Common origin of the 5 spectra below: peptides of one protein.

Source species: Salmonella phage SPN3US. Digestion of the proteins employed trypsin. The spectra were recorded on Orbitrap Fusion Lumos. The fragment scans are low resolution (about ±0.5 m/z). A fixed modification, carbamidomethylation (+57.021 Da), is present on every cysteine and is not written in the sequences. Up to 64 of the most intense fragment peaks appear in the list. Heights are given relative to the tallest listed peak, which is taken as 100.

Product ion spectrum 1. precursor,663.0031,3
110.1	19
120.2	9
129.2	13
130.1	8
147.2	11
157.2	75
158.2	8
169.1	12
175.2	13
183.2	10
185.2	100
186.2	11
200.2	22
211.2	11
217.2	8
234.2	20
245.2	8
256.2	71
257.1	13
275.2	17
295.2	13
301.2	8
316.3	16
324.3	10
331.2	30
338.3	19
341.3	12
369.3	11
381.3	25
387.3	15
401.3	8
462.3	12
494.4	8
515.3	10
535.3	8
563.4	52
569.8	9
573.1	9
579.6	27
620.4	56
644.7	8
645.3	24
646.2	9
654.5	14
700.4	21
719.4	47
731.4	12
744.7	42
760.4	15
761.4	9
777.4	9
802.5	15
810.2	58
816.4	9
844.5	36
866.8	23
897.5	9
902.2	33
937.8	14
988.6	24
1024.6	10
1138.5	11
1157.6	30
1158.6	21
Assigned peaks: 185.2 -> b2, 157.2 -> a2, 256.2 -> b3, 810.2 -> y13++, 744.7 -> y12++, 902.2 -> y15++, 1157.6 -> y9, 381.3 -> y3, 866.8 -> y14++, 1158.6 -> y9 iso1, 234.2 -> y2, 110.1 -> imm(H), 760.4 -> y6, 937.8 -> y16++, 341.3 -> a4, 369.3 -> b4, 147.2 -> y1, 761.4 -> y6 iso1, 897.5 -> y7, 120.2 -> imm(F), 494.4 -> y4, 217.2 -> y2-NH3, 644.7 -> y10++
Likeliest peptide: LAALMAQMPYHHEIFSK
Confidence in the match: 99%

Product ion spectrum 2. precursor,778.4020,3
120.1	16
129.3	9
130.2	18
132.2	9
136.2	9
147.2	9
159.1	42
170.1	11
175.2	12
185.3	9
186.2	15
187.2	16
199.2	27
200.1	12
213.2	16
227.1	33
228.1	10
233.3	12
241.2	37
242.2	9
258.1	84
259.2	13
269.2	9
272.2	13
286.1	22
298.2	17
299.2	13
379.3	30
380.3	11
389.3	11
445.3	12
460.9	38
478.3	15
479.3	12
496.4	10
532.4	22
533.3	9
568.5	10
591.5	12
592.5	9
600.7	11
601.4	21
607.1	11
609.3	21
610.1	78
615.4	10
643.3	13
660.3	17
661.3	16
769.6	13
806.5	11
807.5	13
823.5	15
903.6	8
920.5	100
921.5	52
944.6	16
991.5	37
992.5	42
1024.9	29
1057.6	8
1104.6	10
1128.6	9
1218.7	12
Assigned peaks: 920.5 -> y8, 258.1 -> a2, 921.5 -> y8 iso1, 159.1 -> imm(W), 460.9 -> y8++, 991.5 -> y9, 532.4 -> y5, 286.1 -> b2, 660.3 -> y6, 120.1 -> imm(F), 823.5 -> y7, 643.3 -> y6-NH3, 445.3 -> y4, 496.4 -> y9++, 615.4 -> b11++, 1104.6 -> y10, 533.3 -> y5 iso1, 136.2 -> imm(Y), 147.2 -> y1
Likeliest peptide: WVSDAITHTFALAPYQSGQIK
Confidence in the match: 99%

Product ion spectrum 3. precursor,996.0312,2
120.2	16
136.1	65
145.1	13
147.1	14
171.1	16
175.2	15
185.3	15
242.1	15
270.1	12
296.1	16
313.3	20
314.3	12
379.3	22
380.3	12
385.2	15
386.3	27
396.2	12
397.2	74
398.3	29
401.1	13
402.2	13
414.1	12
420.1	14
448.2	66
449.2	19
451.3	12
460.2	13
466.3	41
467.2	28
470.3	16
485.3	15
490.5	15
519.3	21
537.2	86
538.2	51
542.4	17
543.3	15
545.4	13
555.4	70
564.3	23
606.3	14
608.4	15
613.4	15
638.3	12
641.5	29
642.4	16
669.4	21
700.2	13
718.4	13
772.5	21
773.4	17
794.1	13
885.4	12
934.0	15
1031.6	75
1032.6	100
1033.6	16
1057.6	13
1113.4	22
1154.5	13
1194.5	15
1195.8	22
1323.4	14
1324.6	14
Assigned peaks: 537.2 -> b6-H2O, 1031.6 -> y9, 397.2 -> b4, 555.4 -> b6, 136.1 -> imm(Y), 466.3 -> b5-H2O, 379.3 -> b4-H2O, 120.2 -> imm(F), 296.1 -> b3, 1194.5 -> y10, 490.5 -> y4, 147.1 -> y1, 1057.6 -> b10, 1154.5 -> b11
Likeliest peptide: (pyro)-QLATSAIEYPPSLFVMIK
Confidence in the match: 99%

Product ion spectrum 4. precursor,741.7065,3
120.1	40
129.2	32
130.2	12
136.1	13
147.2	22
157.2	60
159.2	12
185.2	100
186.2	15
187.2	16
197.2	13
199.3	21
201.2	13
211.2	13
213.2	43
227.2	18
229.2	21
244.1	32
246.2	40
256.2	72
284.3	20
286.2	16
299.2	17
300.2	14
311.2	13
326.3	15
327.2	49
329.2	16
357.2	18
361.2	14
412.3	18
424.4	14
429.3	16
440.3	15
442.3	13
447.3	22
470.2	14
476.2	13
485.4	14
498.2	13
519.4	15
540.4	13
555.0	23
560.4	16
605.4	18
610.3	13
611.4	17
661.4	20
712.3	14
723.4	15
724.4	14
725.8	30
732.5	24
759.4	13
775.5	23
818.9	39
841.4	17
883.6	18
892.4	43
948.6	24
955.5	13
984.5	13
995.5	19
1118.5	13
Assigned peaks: 185.2 -> b2, 256.2 -> b3, 157.2 -> a2, 327.2 -> b4, 892.4 -> y15++, 120.1 -> imm(F), 246.2 -> y2, 818.9 -> y14++, 129.2 -> y1-H2O, 725.8 -> y12++, 775.5 -> y13++, 147.2 -> y1, 229.2 -> y2-NH3, 605.4 -> y5, 883.6 -> y15-H2O++, 841.4 -> y7, 299.2 -> a4, 440.3 -> b5, 361.2 -> y3, 476.2 -> y4, 136.1 -> imm(Y), 955.5 -> y8, 984.5 -> y17++, 1118.5 -> y9
Likeliest peptide: ALAALFSVGQFYNHVEDDVK
Confidence in the match: 99%

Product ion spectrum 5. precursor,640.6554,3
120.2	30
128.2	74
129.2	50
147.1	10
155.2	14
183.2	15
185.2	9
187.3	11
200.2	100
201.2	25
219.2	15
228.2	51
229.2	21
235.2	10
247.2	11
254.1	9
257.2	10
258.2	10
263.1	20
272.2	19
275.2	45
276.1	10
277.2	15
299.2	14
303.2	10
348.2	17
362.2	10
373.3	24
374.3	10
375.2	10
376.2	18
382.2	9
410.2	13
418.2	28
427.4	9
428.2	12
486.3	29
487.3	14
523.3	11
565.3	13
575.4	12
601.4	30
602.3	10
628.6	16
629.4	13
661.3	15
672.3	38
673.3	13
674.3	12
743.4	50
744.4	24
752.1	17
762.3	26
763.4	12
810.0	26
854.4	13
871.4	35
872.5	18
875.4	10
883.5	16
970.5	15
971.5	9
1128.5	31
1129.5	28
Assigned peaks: 200.2 -> a2, 228.2 -> b2, 743.4 -> y7, 672.3 -> y6, 871.4 -> y8, 601.4 -> y5, 120.2 -> imm(F), 486.3 -> y4, 744.4 -> y7 iso1, 373.3 -> y3, 272.2 -> y2, 872.5 -> y8 iso1, 970.5 -> y9, 299.2 -> b3, 854.4 -> y8-NH3, 410.2 -> b4-H2O, 428.2 -> b4, 575.4 -> b5, 187.3 -> y3++, 602.3 -> y5 iso1, 971.5 -> y9 iso1, 427.4 -> y8-H2O++, 254.1 -> y2-H2O
Likeliest peptide: NIAEFVEM(ox)VQAADITPR
Confidence in the match: 99%

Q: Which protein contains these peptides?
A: Uncharacterized protein (SPN3US_0257, G5DF00).

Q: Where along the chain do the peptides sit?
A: LAALMAQMPYHHEIFSK (106-122), WVSDAITHTFALAPYQSGQIK (123-143), ALAALFSVGQFYNHVEDDVK (144-163), NIAEFVEMVQAADITPR (196-212), QLATSAIEYPPSLFVMIK (237-254).

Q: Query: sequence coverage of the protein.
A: 31%, that is 93 of 301 residues.